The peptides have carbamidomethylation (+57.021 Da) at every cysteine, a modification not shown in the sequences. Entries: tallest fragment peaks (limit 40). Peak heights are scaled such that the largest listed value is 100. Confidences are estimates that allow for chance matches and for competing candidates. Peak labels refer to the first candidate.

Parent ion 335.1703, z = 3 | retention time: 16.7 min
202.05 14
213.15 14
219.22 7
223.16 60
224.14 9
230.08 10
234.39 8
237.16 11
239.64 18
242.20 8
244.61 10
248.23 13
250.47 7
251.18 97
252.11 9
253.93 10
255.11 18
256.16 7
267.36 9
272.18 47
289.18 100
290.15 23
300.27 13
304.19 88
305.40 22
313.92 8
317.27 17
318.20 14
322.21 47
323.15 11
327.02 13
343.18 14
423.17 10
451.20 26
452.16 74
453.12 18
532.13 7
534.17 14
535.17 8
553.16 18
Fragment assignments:
* 223.16 = a_2
* 251.18 = b_2
* 289.18 = y_2
* 304.19 = b_3-H2O
* 322.21 = b_3
* 451.20 = b_4
* 452.16 = y_3
* 453.12 = y_3 isotope
* 553.16 = y_4
Call: HLAETYNR
Posterior probability: 99%
Intensity explained: 57%; Backbone bonds with an ion: 5 of 7; From protein: Transketolase (tkt, P45694); Species: Bacillus subtilis; Observed mass: 1002.489 Da; Order not shown by the fragments: H1-L2, N7-R8

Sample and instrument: The analysed material came from Bacillus subtilis subsp. subtilis NCIB 3610 = ATCC 6051 = DSM 10. Sample conditions: strain: NCIB 3610; material: pellicle biofilm cells; time: 32 h. Protein digestion was performed with trypsin. Peptides were fragmented with HCD. Fragment tolerance: 0.5 m/z.